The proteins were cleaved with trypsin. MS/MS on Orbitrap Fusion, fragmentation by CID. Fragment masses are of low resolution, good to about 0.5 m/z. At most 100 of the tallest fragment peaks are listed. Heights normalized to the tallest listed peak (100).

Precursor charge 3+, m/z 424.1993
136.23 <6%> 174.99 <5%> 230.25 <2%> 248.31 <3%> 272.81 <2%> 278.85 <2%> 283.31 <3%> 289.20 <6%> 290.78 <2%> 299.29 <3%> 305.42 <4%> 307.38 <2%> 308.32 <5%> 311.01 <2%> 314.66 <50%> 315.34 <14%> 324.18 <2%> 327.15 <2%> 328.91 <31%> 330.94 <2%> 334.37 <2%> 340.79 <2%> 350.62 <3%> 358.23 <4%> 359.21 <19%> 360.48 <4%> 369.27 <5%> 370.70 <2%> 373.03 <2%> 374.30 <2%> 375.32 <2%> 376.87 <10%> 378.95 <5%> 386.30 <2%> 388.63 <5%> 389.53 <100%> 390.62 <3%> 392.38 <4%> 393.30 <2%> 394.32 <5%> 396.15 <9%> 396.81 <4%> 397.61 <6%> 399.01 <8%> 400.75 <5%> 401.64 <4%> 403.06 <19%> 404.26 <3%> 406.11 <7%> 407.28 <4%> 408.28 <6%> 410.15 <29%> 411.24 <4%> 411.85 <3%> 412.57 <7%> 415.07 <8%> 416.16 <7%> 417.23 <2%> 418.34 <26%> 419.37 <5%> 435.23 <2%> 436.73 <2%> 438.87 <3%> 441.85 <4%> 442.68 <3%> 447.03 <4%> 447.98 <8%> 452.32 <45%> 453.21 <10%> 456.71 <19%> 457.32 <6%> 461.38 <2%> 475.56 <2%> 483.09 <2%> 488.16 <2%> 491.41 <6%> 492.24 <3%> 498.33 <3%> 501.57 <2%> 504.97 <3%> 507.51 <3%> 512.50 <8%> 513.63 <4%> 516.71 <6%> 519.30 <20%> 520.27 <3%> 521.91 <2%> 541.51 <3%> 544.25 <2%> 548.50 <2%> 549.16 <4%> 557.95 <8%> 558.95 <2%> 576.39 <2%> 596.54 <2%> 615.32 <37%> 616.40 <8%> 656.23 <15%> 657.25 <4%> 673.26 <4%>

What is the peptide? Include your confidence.
[TMT6plex]-EC[Carbamidomethyl]HYYNR (very high)

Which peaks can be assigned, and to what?
452.32: y3
615.32: y4
328.91: b3^2+
410.15: b4^2+
418.34: p-H2O^3+
519.30: b2
456.71: y6^2+
359.21: b1
656.23: b3
376.87: y5^2+
453.21: y3 isotope
616.40: y4 isotope
289.20: y2
657.25: b3 isotope
520.27: b2 isotope

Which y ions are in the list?
y2, y3, y4, y5 and y6.

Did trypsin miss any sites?
None.